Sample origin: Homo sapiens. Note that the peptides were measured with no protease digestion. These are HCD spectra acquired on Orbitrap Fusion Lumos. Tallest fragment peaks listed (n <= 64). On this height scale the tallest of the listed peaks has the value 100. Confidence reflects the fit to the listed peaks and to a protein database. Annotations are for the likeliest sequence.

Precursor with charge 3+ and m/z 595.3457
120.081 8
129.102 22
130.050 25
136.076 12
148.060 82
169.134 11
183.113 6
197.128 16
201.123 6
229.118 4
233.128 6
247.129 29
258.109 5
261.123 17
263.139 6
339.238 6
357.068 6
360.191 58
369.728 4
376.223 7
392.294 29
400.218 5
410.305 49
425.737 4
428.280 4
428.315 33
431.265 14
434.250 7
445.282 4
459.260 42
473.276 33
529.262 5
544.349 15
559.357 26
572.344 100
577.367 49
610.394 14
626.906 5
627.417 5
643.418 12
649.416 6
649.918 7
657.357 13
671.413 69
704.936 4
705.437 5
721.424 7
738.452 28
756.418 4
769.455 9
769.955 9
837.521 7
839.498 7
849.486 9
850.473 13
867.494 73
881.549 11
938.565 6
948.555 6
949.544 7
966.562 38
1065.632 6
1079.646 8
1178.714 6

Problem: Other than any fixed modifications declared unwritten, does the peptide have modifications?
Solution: No, none to report.

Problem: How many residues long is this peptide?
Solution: Number of residues: 16.

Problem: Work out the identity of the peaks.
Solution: 148.060 y1 +E, 247.129 y2 +V, 197.128 b2 +VP, 360.191 b3 +Y, 459.260 b4 +V, 572.344 b5 +I, 671.413 b6 +V, 881.549 b8 +PL, 704.936 b13 2+, 769.455 b14 2+ +E, 130.050 y1-H2O, 229.118 y2-H2O, 169.134 a2, 431.265 a4, 544.349 a5, 643.418 a6, 233.128 int PY-CO, 258.109 int QE, 261.123 int PY, 263.139 int YV, 339.238 int PLK, 376.223 int YVI, 400.218 int TGLQ, 473.276 int PYVI, 610.394 int PLKTGL, 136.076 imm(Y), 705.437 b13 2+ iso1, 769.955 b14 2+ iso1

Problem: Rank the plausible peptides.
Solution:
1. VPYVIVPLKTGLQEVE, probability 0.99

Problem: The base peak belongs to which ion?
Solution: The annotation at m/z 572.344 is b5, which stands for the first 5 residues (VPYVI), charge 1+.

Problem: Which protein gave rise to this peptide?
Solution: Complement C3 (C3, P01024), residues 896 to 911.